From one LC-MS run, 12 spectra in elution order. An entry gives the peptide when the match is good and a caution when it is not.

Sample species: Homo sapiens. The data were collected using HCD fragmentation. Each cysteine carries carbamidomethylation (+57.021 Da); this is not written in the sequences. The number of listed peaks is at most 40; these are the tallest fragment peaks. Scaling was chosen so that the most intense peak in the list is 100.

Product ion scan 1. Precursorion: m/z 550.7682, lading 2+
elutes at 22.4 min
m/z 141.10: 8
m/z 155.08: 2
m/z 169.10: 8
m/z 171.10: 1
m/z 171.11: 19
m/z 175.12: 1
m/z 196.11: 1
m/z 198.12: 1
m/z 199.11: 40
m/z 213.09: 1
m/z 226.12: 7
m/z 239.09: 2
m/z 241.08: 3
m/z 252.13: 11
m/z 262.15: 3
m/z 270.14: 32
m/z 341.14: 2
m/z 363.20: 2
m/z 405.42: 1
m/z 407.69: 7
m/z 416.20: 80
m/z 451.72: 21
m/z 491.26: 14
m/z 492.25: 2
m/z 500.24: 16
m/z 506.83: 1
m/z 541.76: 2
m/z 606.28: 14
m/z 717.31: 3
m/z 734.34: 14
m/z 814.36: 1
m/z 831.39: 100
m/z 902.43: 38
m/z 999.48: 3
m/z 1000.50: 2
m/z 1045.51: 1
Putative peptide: TPAPQN[+0.9840]QTSR
Est. probability: 0.95
Intensity explained: 96%
Cleavages seen: 9 of 9
Precursor neutral mass: 1099.522 Da
Annotation:
m/z 141.10: 8 = int(PA-CO)
m/z 155.08: 2 = n/a
m/z 169.10: 8 = int(PA)
m/z 171.10: 1 = n/a
m/z 171.11: 19 = a2
m/z 175.12: 1 = y1
m/z 196.11: 1 = n/a
m/z 198.12: 1 = int(PQ-CO)
m/z 199.11: 40 = b2
m/z 213.09: 1 = n/a
m/z 226.12: 7 = int(PQ)
m/z 239.09: 2 = n/a
m/z 241.08: 3 = n/a
m/z 252.13: 11 = b3-H2O
m/z 262.15: 3 = y2
m/z 270.14: 32 = b3
m/z 341.14: 2 = int(PQN[+0.9840])
m/z 363.20: 2 = y3
m/z 405.42: 1 = n/a
m/z 407.69: 7 = y7-NH3(2+)
m/z 416.20: 80 = y7(2+)
m/z 451.72: 21 = y8(2+)
m/z 491.26: 14 = y4
m/z 492.25: 2 = n/a
m/z 500.24: 16 = y9(2+)
m/z 506.83: 1 = n/a
m/z 541.76: 2 = parent-H2O(2+)
m/z 606.28: 14 = y5
m/z 717.31: 3 = y6-NH3
m/z 734.34: 14 = y6
m/z 814.36: 1 = y7-NH3
m/z 831.39: 100 = y7
m/z 902.43: 38 = y8
m/z 999.48: 3 = y9
m/z 1000.50: 2 = n/a
m/z 1045.51: 1 = n/a

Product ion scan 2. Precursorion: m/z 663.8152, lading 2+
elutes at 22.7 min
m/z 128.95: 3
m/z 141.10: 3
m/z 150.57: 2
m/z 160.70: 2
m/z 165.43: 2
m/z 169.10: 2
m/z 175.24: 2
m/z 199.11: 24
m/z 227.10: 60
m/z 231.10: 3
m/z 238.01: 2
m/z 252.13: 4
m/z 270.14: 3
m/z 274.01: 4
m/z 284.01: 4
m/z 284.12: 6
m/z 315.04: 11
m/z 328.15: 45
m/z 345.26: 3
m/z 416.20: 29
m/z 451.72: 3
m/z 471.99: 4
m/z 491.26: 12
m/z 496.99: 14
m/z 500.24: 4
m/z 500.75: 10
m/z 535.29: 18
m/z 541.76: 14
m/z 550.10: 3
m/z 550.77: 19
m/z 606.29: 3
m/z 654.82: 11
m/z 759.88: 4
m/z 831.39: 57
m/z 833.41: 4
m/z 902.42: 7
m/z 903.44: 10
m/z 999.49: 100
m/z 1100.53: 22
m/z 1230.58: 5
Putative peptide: PETPAPQN[+0.9840]QTSR
Est. probability: 0.90
Other possibilities: PETPAPQ[+0.9840]NQTSR 0.05
Intensity explained: 79%
Cleavages seen: 6 of 11
Precursor neutral mass: 1325.616 Da
Annotation, taking the likeliest candidate:
m/z 128.95: 3 = n/a
m/z 141.10: 3 = int(PA-CO)
m/z 150.57: 2 = n/a
m/z 160.70: 2 = n/a
m/z 165.43: 2 = n/a
m/z 169.10: 2 = int(PA)
m/z 175.24: 2 = n/a
m/z 199.11: 24 = a2
m/z 227.10: 60 = b2
m/z 231.10: 3 = int(ET)
m/z 238.01: 2 = n/a
m/z 252.13: 4 = int(TPA-H2O)
m/z 270.14: 3 = int(TPA)
m/z 274.01: 4 = n/a
m/z 284.01: 4 = n/a
m/z 284.12: 6 = n/a
m/z 315.04: 11 = n/a
m/z 328.15: 45 = b3
m/z 345.26: 3 = n/a
m/z 416.20: 29 = y7(2+)
m/z 451.72: 3 = y8(2+)
m/z 471.99: 4 = n/a
m/z 491.26: 12 = y4
m/z 496.99: 14 = n/a
m/z 500.24: 4 = y9(2+)
m/z 500.75: 10 = n/a
m/z 535.29: 18 = n/a
m/z 541.76: 14 = y10-H2O(2+)
m/z 550.10: 3 = n/a
m/z 550.77: 19 = y10(2+)
m/z 606.29: 3 = y5
m/z 654.82: 11 = parent-H2O(2+)
m/z 759.88: 4 = n/a
m/z 831.39: 57 = y7
m/z 833.41: 4 = n/a
m/z 902.42: 7 = y8
m/z 903.44: 10 = n/a
m/z 999.49: 100 = y9
m/z 1100.53: 22 = y10
m/z 1230.58: 5 = n/a

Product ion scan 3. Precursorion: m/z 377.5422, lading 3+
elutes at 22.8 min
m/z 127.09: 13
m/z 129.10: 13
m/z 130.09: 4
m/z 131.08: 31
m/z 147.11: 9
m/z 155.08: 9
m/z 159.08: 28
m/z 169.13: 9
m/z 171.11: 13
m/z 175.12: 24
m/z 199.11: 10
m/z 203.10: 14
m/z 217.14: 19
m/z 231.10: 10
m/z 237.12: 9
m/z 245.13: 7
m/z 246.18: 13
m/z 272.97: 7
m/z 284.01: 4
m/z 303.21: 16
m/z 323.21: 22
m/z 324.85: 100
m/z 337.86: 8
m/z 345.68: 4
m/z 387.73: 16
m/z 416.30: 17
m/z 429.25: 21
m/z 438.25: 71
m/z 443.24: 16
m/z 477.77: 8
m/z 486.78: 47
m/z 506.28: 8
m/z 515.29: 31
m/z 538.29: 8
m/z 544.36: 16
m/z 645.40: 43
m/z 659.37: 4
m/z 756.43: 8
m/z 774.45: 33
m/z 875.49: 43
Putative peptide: TGPTETQIKR
Est. probability: 0.99
Intensity explained: 83%
Cleavages seen: 9 of 9
Precursor neutral mass: 1129.605 Da
Annotation:
m/z 127.09: 13 = int(GP-CO)
m/z 129.10: 13 = n/a
m/z 130.09: 4 = n/a
m/z 131.08: 31 = a2
m/z 147.11: 9 = n/a
m/z 155.08: 9 = int(GP)
m/z 159.08: 28 = b2
m/z 169.13: 9 = n/a
m/z 171.11: 13 = int(PT-CO)
m/z 175.12: 24 = y1
m/z 199.11: 10 = int(PT)
m/z 203.10: 14 = int(TE-CO)
m/z 217.14: 19 = n/a
m/z 231.10: 10 = int(TE)
m/z 237.12: 9 = n/a
m/z 245.13: 7 = n/a
m/z 246.18: 13 = n/a
m/z 272.97: 7 = n/a
m/z 284.01: 4 = n/a
m/z 303.21: 16 = y2
m/z 323.21: 22 = y5(2+)
m/z 324.85: 100 = y8(3+)
m/z 337.86: 8 = n/a
m/z 345.68: 4 = n/a
m/z 387.73: 16 = y6(2+)
m/z 416.30: 17 = y3
m/z 429.25: 21 = y7-H2O(2+)
m/z 438.25: 71 = y7(2+)
m/z 443.24: 16 = n/a
m/z 477.77: 8 = y8-H2O(2+)
m/z 486.78: 47 = y8(2+)
m/z 506.28: 8 = y9-H2O(2+)
m/z 515.29: 31 = y9(2+)
m/z 538.29: 8 = n/a
m/z 544.36: 16 = y4
m/z 645.40: 43 = y5
m/z 659.37: 4 = n/a
m/z 756.43: 8 = y6-H2O
m/z 774.45: 33 = y6
m/z 875.49: 43 = y7

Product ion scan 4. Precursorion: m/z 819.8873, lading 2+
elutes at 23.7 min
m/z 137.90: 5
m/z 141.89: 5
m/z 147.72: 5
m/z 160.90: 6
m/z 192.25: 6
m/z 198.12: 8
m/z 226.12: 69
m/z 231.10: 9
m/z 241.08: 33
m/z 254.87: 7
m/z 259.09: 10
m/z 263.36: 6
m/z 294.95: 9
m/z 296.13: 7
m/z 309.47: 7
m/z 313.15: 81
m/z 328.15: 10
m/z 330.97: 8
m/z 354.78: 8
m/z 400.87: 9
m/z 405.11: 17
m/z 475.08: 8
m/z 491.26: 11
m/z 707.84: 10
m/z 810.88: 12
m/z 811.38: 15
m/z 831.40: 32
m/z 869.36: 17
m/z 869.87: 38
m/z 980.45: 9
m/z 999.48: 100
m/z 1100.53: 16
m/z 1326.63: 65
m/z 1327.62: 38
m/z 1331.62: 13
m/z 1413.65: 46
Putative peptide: PQSPETPAPQN[+0.9840]QTSR
Est. probability: 0.60
Other possibilities: PQSPETPAPQ[+0.9840]NQTSR 0.25; PQSPETPAPQNQ[+0.9840]TSR 0.05
Precursor neutral mass: 1637.760 Da
Annotation, taking the likeliest candidate:
m/z 137.90: 5 = n/a
m/z 141.89: 5 = n/a
m/z 147.72: 5 = n/a
m/z 160.90: 6 = n/a
m/z 192.25: 6 = n/a
m/z 198.12: 8 = a2
m/z 226.12: 69 = b2
m/z 231.10: 9 = int(ET)
m/z 241.08: 33 = n/a
m/z 254.87: 7 = n/a
m/z 259.09: 10 = n/a
m/z 263.36: 6 = n/a
m/z 294.95: 9 = n/a
m/z 296.13: 7 = b3-NH3
m/z 309.47: 7 = n/a
m/z 313.15: 81 = b3
m/z 328.15: 10 = int(PET)
m/z 330.97: 8 = n/a
m/z 354.78: 8 = n/a
m/z 400.87: 9 = n/a
m/z 405.11: 17 = n/a
m/z 475.08: 8 = n/a
m/z 491.26: 11 = y4
m/z 707.84: 10 = n/a
m/z 810.88: 12 = parent-H2O(2+)
m/z 811.38: 15 = parent-NH3(2+)
m/z 831.40: 32 = y7
m/z 869.36: 17 = n/a
m/z 869.87: 38 = n/a
m/z 980.45: 9 = n/a
m/z 999.48: 100 = y9
m/z 1100.53: 16 = y10
m/z 1326.63: 65 = y12
m/z 1327.62: 38 = n/a
m/z 1331.62: 13 = n/a
m/z 1413.65: 46 = y13

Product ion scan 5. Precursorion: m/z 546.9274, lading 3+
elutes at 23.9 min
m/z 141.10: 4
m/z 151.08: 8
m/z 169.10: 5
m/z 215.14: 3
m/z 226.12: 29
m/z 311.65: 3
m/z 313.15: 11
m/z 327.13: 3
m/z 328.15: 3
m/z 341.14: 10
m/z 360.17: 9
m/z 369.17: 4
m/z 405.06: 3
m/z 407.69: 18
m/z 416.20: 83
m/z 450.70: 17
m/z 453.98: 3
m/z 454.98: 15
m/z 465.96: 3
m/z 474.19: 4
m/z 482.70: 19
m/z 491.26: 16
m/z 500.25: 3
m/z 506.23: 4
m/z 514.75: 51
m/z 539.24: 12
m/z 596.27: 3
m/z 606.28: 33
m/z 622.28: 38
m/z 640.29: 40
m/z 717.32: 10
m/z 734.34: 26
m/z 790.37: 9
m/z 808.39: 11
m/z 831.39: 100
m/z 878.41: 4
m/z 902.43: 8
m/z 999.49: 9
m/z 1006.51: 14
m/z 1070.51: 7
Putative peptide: PQSPETPAPQN[+0.9840]QTSR
Est. probability: 0.95
Intensity explained: 73%
Cleavages seen: 9 of 14
Precursor neutral mass: 1637.760 Da
Annotation:
m/z 141.10: 4 = int(PA-CO)
m/z 151.08: 8 = n/a
m/z 169.10: 5 = int(PA)
m/z 215.14: 3 = n/a
m/z 226.12: 29 = b2
m/z 311.65: 3 = n/a
m/z 313.15: 11 = b3
m/z 327.13: 3 = n/a
m/z 328.15: 3 = int(PET)
m/z 341.14: 10 = int(PQN[+0.9840])
m/z 360.17: 9 = n/a
m/z 369.17: 4 = n/a
m/z 405.06: 3 = n/a
m/z 407.69: 18 = y7-NH3(2+)
m/z 416.20: 83 = y7(2+)
m/z 450.70: 17 = n/a
m/z 453.98: 3 = n/a
m/z 454.98: 15 = n/a
m/z 465.96: 3 = n/a
m/z 474.19: 4 = n/a
m/z 482.70: 19 = n/a
m/z 491.26: 16 = y4
m/z 500.25: 3 = y9(2+)
m/z 506.23: 4 = n/a
m/z 514.75: 51 = n/a
m/z 539.24: 12 = b5
m/z 596.27: 3 = n/a
m/z 606.28: 33 = y5
m/z 622.28: 38 = b6-H2O
m/z 640.29: 40 = b6
m/z 717.32: 10 = y6-NH3
m/z 734.34: 26 = y6
m/z 790.37: 9 = b8-H2O
m/z 808.39: 11 = b8
m/z 831.39: 100 = y7
m/z 878.41: 4 = n/a
m/z 902.43: 8 = y8
m/z 999.49: 9 = y9
m/z 1006.51: 14 = n/a
m/z 1070.51: 7 = n/a

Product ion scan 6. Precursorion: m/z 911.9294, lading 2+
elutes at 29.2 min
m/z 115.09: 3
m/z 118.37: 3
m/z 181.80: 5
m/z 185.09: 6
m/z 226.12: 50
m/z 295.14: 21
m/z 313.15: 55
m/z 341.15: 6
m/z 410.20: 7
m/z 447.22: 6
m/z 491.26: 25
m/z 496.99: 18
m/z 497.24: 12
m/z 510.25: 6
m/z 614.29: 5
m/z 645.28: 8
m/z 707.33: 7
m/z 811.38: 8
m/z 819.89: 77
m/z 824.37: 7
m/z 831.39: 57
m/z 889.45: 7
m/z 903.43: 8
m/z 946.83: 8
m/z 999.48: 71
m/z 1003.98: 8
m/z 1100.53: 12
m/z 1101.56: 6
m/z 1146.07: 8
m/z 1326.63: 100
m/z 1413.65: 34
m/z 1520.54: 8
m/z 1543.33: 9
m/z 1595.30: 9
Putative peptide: PSPQSPETPAPQN[+0.9840]QTSR
Est. probability: 0.75
Other possibilities: PSPQSPETPAPQ[+0.9840]NQTSR 0.10
Precursor neutral mass: 1821.844 Da
Annotation, taking the likeliest candidate:
m/z 115.09: 3 = n/a
m/z 118.37: 3 = n/a
m/z 181.80: 5 = n/a
m/z 185.09: 6 = b2
m/z 226.12: 50 = int(PQ)
m/z 295.14: 21 = int(SPQ-H2O)
m/z 313.15: 55 = int(SPQ)
m/z 341.15: 6 = int(PQN[+0.9840])
m/z 410.20: 7 = b4
m/z 447.22: 6 = n/a
m/z 491.26: 25 = y4
m/z 496.99: 18 = n/a
m/z 497.24: 12 = b5
m/z 510.25: 6 = n/a
m/z 614.29: 5 = n/a
m/z 645.28: 8 = n/a
m/z 707.33: 7 = y13(2+)
m/z 811.38: 8 = y15-NH3(2+)
m/z 819.89: 77 = y15(2+)
m/z 824.37: 7 = b8
m/z 831.39: 57 = y7
m/z 889.45: 7 = n/a
m/z 903.43: 8 = parent-NH3(2+)
m/z 946.83: 8 = n/a
m/z 999.48: 71 = y9
m/z 1003.98: 8 = n/a
m/z 1100.53: 12 = y10
m/z 1101.56: 6 = n/a
m/z 1146.07: 8 = n/a
m/z 1326.63: 100 = y12
m/z 1413.65: 34 = y13
m/z 1520.54: 8 = n/a
m/z 1543.33: 9 = n/a
m/z 1595.30: 9 = n/a

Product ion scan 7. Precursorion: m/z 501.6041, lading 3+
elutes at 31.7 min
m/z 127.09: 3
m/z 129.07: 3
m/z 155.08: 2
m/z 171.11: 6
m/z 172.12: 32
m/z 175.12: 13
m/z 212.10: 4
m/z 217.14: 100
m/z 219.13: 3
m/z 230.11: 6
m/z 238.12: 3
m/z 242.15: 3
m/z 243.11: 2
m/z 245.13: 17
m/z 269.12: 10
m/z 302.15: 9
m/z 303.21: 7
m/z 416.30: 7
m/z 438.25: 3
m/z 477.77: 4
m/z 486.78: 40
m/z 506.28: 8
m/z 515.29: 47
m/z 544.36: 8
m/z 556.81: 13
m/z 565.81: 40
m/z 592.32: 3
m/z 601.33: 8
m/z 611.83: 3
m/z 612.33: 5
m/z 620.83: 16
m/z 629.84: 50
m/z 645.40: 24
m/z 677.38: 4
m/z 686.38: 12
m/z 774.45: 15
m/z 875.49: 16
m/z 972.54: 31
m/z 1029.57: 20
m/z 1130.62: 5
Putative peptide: MLGATGPTETQIKR
Est. probability: 0.99
Intensity explained: 90%
Cleavages seen: 13 of 13
Precursor neutral mass: 1501.790 Da
Annotation:
m/z 127.09: 3 = int(GP-CO)
m/z 129.07: 3 = int(GA)
m/z 155.08: 2 = int(GP)
m/z 171.11: 6 = int(LG)
m/z 172.12: 32 = n/a
m/z 175.12: 13 = y1
m/z 212.10: 4 = int(TQ-H2O)
m/z 217.14: 100 = a2
m/z 219.13: 3 = n/a
m/z 230.11: 6 = int(TQ)
m/z 238.12: 3 = n/a
m/z 242.15: 3 = int(QI)
m/z 243.11: 2 = n/a
m/z 245.13: 17 = b2
m/z 269.12: 10 = n/a
m/z 302.15: 9 = b3
m/z 303.21: 7 = y2
m/z 416.30: 7 = y3
m/z 438.25: 3 = y7(2+)
m/z 477.77: 4 = y8-H2O(2+)
m/z 486.78: 40 = y8(2+)
m/z 506.28: 8 = y9-H2O(2+)
m/z 515.29: 47 = y9(2+)
m/z 544.36: 8 = y4
m/z 556.81: 13 = y10-H2O(2+)
m/z 565.81: 40 = y10(2+)
m/z 592.32: 3 = y11-H2O(2+)
m/z 601.33: 8 = y11(2+)
m/z 611.83: 3 = n/a
m/z 612.33: 5 = n/a
m/z 620.83: 16 = y12-H2O(2+)
m/z 629.84: 50 = y12(2+)
m/z 645.40: 24 = y5
m/z 677.38: 4 = y13-H2O(2+)
m/z 686.38: 12 = y13(2+)
m/z 774.45: 15 = y6
m/z 875.49: 16 = y7
m/z 972.54: 31 = y8
m/z 1029.57: 20 = y9
m/z 1130.62: 5 = y10

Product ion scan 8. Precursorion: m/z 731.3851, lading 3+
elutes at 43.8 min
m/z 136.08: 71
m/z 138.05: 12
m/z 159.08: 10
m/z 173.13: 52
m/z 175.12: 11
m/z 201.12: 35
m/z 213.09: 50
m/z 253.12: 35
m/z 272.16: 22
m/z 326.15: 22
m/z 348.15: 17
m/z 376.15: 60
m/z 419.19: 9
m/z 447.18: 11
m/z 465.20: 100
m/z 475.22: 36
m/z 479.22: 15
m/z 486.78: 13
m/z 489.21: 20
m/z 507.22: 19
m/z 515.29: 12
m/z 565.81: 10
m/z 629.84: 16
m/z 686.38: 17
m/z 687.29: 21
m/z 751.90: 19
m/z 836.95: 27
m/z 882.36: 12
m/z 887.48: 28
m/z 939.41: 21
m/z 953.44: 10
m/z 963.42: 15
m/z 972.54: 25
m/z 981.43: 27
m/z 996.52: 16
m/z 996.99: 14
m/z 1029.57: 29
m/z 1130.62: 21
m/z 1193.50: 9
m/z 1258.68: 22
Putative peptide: SLAM[+15.9949]TGLMLGATGPTETQIKR
Est. probability: 0.99
Intensity explained: 39%
Cleavages seen: 11 of 20
Precursor neutral mass: 2191.133 Da
Annotation:
m/z 136.08: 71 = n/a
m/z 138.05: 12 = n/a
m/z 159.08: 10 = n/a
m/z 173.13: 52 = a2
m/z 175.12: 11 = y1
m/z 201.12: 35 = b2
m/z 213.09: 50 = n/a
m/z 253.12: 35 = n/a
m/z 272.16: 22 = b3
m/z 326.15: 22 = n/a
m/z 348.15: 17 = n/a
m/z 376.15: 60 = n/a
m/z 419.19: 9 = b4
m/z 447.18: 11 = n/a
m/z 465.20: 100 = n/a
m/z 475.22: 36 = n/a
m/z 479.22: 15 = n/a
m/z 486.78: 13 = y8(2+)
m/z 489.21: 20 = n/a
m/z 507.22: 19 = n/a
m/z 515.29: 12 = y9(2+)
m/z 565.81: 10 = y10(2+)
m/z 629.84: 16 = y12(2+)
m/z 686.38: 17 = y13(2+)
m/z 687.29: 21 = n/a
m/z 751.90: 19 = y14(2+)
m/z 836.95: 27 = y16(2+)
m/z 882.36: 12 = n/a
m/z 887.48: 28 = y17(2+)
m/z 939.41: 21 = n/a
m/z 953.44: 10 = n/a
m/z 963.42: 15 = n/a
m/z 972.54: 25 = y8
m/z 981.43: 27 = n/a
m/z 996.52: 16 = y19(2+)
m/z 996.99: 14 = n/a
m/z 1029.57: 29 = y9
m/z 1130.62: 21 = y10
m/z 1193.50: 9 = n/a
m/z 1258.68: 22 = y12

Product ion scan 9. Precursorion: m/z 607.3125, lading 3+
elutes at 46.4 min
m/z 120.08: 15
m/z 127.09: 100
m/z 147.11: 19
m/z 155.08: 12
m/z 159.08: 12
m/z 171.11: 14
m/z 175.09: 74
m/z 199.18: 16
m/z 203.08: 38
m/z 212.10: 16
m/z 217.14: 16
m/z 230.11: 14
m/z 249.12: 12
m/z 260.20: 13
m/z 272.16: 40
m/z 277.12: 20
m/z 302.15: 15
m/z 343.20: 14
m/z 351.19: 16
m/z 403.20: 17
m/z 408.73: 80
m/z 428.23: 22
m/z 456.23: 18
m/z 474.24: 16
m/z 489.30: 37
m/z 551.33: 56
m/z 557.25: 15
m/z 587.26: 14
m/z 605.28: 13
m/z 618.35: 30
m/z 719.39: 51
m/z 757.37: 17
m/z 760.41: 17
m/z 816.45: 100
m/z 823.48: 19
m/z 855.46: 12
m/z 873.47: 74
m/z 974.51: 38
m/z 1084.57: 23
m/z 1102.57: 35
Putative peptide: AMTGLMLGATGPTETQIK
Est. probability: 0.99
Intensity explained: 84%
Cleavages seen: 12 of 17
Precursor neutral mass: 1818.916 Da
Annotation:
m/z 120.08: 15 = n/a
m/z 127.09: 100 = int(GP-CO)
m/z 147.11: 19 = y1
m/z 155.08: 12 = int(GP)
m/z 159.08: 12 = int(TG)
m/z 171.11: 14 = int(GL)
m/z 175.09: 74 = a2
m/z 199.18: 16 = n/a
m/z 203.08: 38 = b2
m/z 212.10: 16 = int(TQ-H2O)
m/z 217.14: 16 = n/a
m/z 230.11: 14 = int(TQ)
m/z 249.12: 12 = n/a
m/z 260.20: 13 = y2
m/z 272.16: 40 = int(TGL)
m/z 277.12: 20 = n/a
m/z 302.15: 15 = int(GLM)
m/z 343.20: 14 = int(TQI)
m/z 351.19: 16 = y6-H2O(2+)
m/z 403.20: 17 = int(MTGL)
m/z 408.73: 80 = y7(2+)
m/z 428.23: 22 = y8-H2O(2+)
m/z 456.23: 18 = b5-H2O
m/z 474.24: 16 = b5
m/z 489.30: 37 = y4
m/z 551.33: 56 = n/a
m/z 557.25: 15 = int(PTETQ)
m/z 587.26: 14 = n/a
m/z 605.28: 13 = b6
m/z 618.35: 30 = y5
m/z 719.39: 51 = y6
m/z 757.37: 17 = b8-H2O
m/z 760.41: 17 = n/a
m/z 816.45: 100 = y7
m/z 823.48: 19 = n/a
m/z 855.46: 12 = y8-H2O
m/z 873.47: 74 = y8
m/z 974.51: 38 = y9
m/z 1084.57: 23 = y11-H2O
m/z 1102.57: 35 = y11

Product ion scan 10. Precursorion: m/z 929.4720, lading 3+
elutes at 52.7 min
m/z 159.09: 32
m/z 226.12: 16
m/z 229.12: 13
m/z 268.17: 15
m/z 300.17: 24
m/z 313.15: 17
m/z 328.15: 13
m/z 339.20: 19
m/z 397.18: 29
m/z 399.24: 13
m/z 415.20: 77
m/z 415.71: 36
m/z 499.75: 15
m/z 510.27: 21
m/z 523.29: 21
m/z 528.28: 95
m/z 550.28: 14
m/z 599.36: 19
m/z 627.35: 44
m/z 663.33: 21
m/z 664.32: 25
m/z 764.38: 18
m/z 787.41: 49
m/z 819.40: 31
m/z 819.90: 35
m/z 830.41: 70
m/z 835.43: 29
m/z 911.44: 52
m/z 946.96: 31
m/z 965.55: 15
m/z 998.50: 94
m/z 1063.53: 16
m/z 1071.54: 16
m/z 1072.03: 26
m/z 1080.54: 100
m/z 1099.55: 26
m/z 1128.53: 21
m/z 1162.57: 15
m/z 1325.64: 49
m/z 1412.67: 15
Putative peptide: Q[+0.9840]VWLVPGLAPSPQSPETPAPQNQTSR
Est. probability: 0.90
Intensity explained: 87%
Cleavages seen: 12 of 25
Precursor neutral mass: 2785.394 Da
Annotation:
m/z 159.09: 32 = immonium W
m/z 226.12: 16 = int(PQ)
m/z 229.12: 13 = b2
m/z 268.17: 15 = int(PGL)
m/z 300.17: 24 = int(WL)
m/z 313.15: 17 = int(SPQ)
m/z 328.15: 13 = int(PET)
m/z 339.20: 19 = int(PGLA)
m/z 397.18: 29 = b3-H2O
m/z 399.24: 13 = int(VWL)
m/z 415.20: 77 = b3
m/z 415.71: 36 = y7(2+)
m/z 499.75: 15 = y9(2+)
m/z 510.27: 21 = b4-H2O
m/z 523.29: 21 = int(PGLAPS)
m/z 528.28: 95 = b4
m/z 550.28: 14 = y10(2+)
m/z 599.36: 19 = a5
m/z 627.35: 44 = b5
m/z 663.33: 21 = y12(2+)
m/z 664.32: 25 = n/a
m/z 764.38: 18 = n/a
m/z 787.41: 49 = n/a
m/z 819.40: 31 = y15(2+)
m/z 819.90: 35 = y15(2+) M+1
m/z 830.41: 70 = y7
m/z 835.43: 29 = n/a
m/z 911.44: 52 = y17(2+)
m/z 946.96: 31 = y18(2+)
m/z 965.55: 15 = b9
m/z 998.50: 94 = y9
m/z 1063.53: 16 = n/a
m/z 1071.54: 16 = y21-H2O(2+)
m/z 1072.03: 26 = y21-NH3(2+)
m/z 1080.54: 100 = y21(2+)
m/z 1099.55: 26 = y10
m/z 1128.53: 21 = n/a
m/z 1162.57: 15 = n/a
m/z 1325.64: 49 = y12
m/z 1412.67: 15 = y13

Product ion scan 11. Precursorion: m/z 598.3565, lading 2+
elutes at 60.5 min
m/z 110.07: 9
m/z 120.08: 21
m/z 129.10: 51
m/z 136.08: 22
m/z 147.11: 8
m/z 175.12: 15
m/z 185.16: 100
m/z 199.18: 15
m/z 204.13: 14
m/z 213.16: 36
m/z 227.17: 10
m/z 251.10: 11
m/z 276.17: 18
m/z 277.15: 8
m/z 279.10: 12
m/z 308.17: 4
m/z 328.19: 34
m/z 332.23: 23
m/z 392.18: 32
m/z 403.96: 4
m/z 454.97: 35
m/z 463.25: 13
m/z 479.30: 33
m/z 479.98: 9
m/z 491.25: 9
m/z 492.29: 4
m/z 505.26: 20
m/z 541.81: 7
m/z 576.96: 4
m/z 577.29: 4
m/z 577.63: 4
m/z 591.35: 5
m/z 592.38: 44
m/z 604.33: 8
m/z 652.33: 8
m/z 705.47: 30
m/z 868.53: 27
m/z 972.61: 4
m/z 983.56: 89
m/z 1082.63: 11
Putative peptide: LVDYILFKGK
Est. probability: 0.99
Intensity explained: 87%
Cleavages seen: 9 of 9
Precursor neutral mass: 1194.698 Da
Annotation:
m/z 110.07: 9 = n/a
m/z 120.08: 21 = immonium F
m/z 129.10: 51 = y1-H2O
m/z 136.08: 22 = immonium Y
m/z 147.11: 8 = y1
m/z 175.12: 15 = n/a
m/z 185.16: 100 = a2
m/z 199.18: 15 = int(IL-CO)
m/z 204.13: 14 = y2
m/z 213.16: 36 = b2
m/z 227.17: 10 = int(IL)
m/z 251.10: 11 = int(DY-CO)
m/z 276.17: 18 = int(FK)
m/z 277.15: 8 = int(YI)
m/z 279.10: 12 = int(DY)
m/z 308.17: 4 = n/a
m/z 328.19: 34 = b3
m/z 332.23: 23 = y3
m/z 392.18: 32 = int(DYI)
m/z 403.96: 4 = n/a
m/z 454.97: 35 = n/a
m/z 463.25: 13 = a4
m/z 479.30: 33 = y4
m/z 479.98: 9 = n/a
m/z 491.25: 9 = b4
m/z 492.29: 4 = y8(2+)
m/z 505.26: 20 = int(DYIL)
m/z 541.81: 7 = y9(2+)
m/z 576.96: 4 = n/a
m/z 577.29: 4 = n/a
m/z 577.63: 4 = n/a
m/z 591.35: 5 = n/a
m/z 592.38: 44 = y5
m/z 604.33: 8 = b5
m/z 652.33: 8 = n/a
m/z 705.47: 30 = y6
m/z 868.53: 27 = y7
m/z 972.61: 4 = n/a
m/z 983.56: 89 = y8
m/z 1082.63: 11 = y9

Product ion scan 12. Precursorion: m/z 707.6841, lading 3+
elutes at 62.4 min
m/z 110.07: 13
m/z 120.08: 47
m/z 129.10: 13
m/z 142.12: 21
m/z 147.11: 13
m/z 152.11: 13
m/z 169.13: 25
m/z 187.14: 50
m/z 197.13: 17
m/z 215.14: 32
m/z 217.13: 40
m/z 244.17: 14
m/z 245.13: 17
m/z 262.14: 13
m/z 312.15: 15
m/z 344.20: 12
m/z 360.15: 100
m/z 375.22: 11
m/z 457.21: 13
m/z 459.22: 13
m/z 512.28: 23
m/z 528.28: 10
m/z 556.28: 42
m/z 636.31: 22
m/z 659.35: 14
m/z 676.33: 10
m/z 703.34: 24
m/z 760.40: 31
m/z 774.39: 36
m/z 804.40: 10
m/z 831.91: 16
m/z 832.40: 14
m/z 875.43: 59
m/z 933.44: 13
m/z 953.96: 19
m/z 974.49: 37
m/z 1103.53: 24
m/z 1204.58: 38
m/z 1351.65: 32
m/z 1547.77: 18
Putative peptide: LTPFDPVFTEVDTFHLDK
Est. probability: 0.90
Intensity explained: 88%
Cleavages seen: 14 of 17
Precursor neutral mass: 2120.030 Da
Annotation:
m/z 110.07: 13 = immonium H
m/z 120.08: 47 = immonium F
m/z 129.10: 13 = y1-H2O
m/z 142.12: 21 = n/a
m/z 147.11: 13 = y1
m/z 152.11: 13 = n/a
m/z 169.13: 25 = n/a
m/z 187.14: 50 = a2
m/z 197.13: 17 = b2-H2O
m/z 215.14: 32 = b2
m/z 217.13: 40 = int(PF-CO)
m/z 244.17: 14 = n/a
m/z 245.13: 17 = int(PF)
m/z 262.14: 13 = y2
m/z 312.15: 15 = int(DPV)
m/z 344.20: 12 = int(PVF)
m/z 360.15: 100 = int(PFD)
m/z 375.22: 11 = y3
m/z 457.21: 13 = int(PFDP)
m/z 459.22: 13 = int(FDPV)
m/z 512.28: 23 = y4
m/z 528.28: 10 = n/a
m/z 556.28: 42 = b5-H2O
m/z 636.31: 22 = y16(3+)
m/z 659.35: 14 = y5
m/z 676.33: 10 = y11(2+)
m/z 703.34: 24 = int(PFDPVF)
m/z 760.40: 31 = y6
m/z 774.39: 36 = y13(2+)
m/z 804.40: 10 = n/a
m/z 831.91: 16 = y14(2+)
m/z 832.40: 14 = n/a
m/z 875.43: 59 = y7
m/z 933.44: 13 = n/a
m/z 953.96: 19 = y16(2+)
m/z 974.49: 37 = y8
m/z 1103.53: 24 = y9
m/z 1204.58: 38 = y10
m/z 1351.65: 32 = y11
m/z 1547.77: 18 = y13